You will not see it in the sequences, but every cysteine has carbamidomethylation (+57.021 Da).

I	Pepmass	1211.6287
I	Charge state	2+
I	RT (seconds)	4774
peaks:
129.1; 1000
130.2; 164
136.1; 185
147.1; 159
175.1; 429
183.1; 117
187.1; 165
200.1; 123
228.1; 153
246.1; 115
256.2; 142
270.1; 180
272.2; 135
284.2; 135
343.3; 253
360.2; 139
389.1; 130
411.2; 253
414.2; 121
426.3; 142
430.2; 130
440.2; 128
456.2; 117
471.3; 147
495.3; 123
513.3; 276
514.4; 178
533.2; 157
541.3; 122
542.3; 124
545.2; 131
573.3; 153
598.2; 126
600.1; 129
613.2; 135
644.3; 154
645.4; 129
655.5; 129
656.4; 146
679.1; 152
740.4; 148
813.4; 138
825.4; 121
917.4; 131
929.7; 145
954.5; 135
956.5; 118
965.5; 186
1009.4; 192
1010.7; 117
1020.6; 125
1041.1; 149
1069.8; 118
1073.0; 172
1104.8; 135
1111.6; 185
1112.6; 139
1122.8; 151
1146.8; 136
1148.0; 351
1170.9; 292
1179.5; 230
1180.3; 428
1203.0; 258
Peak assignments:
m/z 147.1: y1
m/z 411.2: y3
m/z 1111.6: y10
m/z 1069.8: y20++
m/z 228.1: b2
m/z 644.3: b6
m/z 129.1: y1-H2O
m/z 200.1: a2
m/z 825.4: y7 or b8-NH3
m/z 136.1: Y immonium
m/z 1112.6: y10 13C
Sequence: VKGPDFPTSGLIVGTQGIEDTYK
Certainty: 0.90
PTMs: none
Chemical formula: C109H172N26O36
Error: +0.0 ppm
Explained intensity: 23%
Protein: DNA gyrase subunit A (gyrA, P48354)
Residues: 224-246
Observed mass: 2421.243 Da

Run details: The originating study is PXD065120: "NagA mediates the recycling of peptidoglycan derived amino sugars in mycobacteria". The sample analysed here came from Mycolicibacterium smegmatis. Conditions of this sample: material: whole cells; medium: Middlebrook 7H9; time: mid-exponential phase (OD600 0.8); genotype: nagA deletion mutant. Proteolysis was carried out with trypsin. Note that the instrument was Orbitrap Fusion. Fragments were measured at unit resolution, so match them within 0.5 m/z.